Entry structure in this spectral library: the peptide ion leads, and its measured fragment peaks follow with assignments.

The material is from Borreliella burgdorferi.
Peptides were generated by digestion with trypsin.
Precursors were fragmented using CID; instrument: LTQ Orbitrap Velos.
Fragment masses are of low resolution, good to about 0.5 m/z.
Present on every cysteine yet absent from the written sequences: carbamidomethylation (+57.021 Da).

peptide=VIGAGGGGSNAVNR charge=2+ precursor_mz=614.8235
* '213.1': 4 = b2
* '249.2': 5
* '251.1': 11
* '270.2': 8 = b3
* '289.2': 10 = y2
* '313.3': 6 = a4
* '341.4': 5 = b4
* '365.2': 4
* '388.4': 5 = y3
* '398.2': 4 = b5
* '403.2': 4
* '425.1': 11
* '427.2': 13 = a6
* '441.0': 59
* '442.1': 14
* '443.1': 21
* '444.9': 6 = y10^2
* '446.9': 7
* '459.3': 8 = y4
* '465.9': 4
* '477.9': 4
* '479.1': 17
* '480.3': 10
* '485.1': 5
* '491.1': 5
* '494.2': 10 = b7-H2O
* '497.1': 4
* '499.7': 9
* '501.0': 5
* '508.8': 74 = y12^2
* '509.9': 5
* '543.0': 5
* '551.1': 4
* '552.1': 7
* '553.1': 12
* '557.0': 5
* '565.1': 9
* '566.0': 8
* '569.1': 7 = b8
* '570.2': 13
* '571.1': 12
* '573.2': 5 = y5
* '578.3': 17
* '579.2': 19
* '583.3': 5
* '592.6': 5
* '593.8': 7
* '595.0': 17
* '596.1': 49
* '597.1': 100
* '598.3': 5
* '605.7': 47 = prec-H2O^2
* '606.4': 35
* '660.4': 8 = y6
* '717.3': 7 = y7
* '774.4': 11 = y8
* '831.4': 21 = y9
* '832.4': 9 = y9 13C
* '888.4': 42 = y10
* '889.4': 11 = y10 13C
* '940.6': 4 = b12
* '959.6': 5 = y11
* '1016.4': 39 = y12
* '1017.5': 21 = y12 13C
P(correct): 0.99